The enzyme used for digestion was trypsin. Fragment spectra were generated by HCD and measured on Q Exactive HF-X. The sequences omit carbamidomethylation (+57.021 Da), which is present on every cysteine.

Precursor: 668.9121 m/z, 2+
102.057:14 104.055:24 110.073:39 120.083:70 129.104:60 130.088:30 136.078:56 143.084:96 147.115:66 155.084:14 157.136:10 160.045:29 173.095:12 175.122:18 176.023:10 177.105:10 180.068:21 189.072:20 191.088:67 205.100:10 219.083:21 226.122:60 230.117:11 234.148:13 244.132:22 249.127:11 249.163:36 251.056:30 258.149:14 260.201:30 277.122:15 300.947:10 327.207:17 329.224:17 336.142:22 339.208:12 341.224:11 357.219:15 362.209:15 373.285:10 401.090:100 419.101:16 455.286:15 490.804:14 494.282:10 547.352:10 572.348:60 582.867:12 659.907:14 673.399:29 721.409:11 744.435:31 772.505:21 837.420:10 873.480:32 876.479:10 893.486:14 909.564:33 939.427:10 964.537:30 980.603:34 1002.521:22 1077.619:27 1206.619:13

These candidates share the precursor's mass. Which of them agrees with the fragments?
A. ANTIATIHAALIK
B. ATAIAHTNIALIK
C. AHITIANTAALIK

B, which is ATAIAHTNIALIK. Matched b and y ions: 6 for A, 14 for B and 7 for C.

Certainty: secure, 99%
Fragment matches:
H immonium	110.07
y1-H2O	129.10
y1-NH3	130.09
y1	147.12
b2-H2O	155.08
b2	173.10
b3-H2O	226.12
b3	244.13
y2	260.20
a4	329.22
b4-H2O	339.21
b4	357.22
y3	373.29
y8(2+)	455.29
y9(2+)	490.80
y10(2+)	547.35
y11(2+)	582.87
precursor-H2O(2+)	659.91
y7	772.51
y8	909.56
b10	964.54
y9	980.60
b11	1077.62
Probable co-eluting peptide: MGFEEATPIQSK, 2+, precursor 669.33. Ions: b2 189.07, y2 234.15, b3 336.14, y3 362.21, y5 572.35, y6 673.40, y7 744.44, y8 873.48, y9 1002.52, y11 1206.62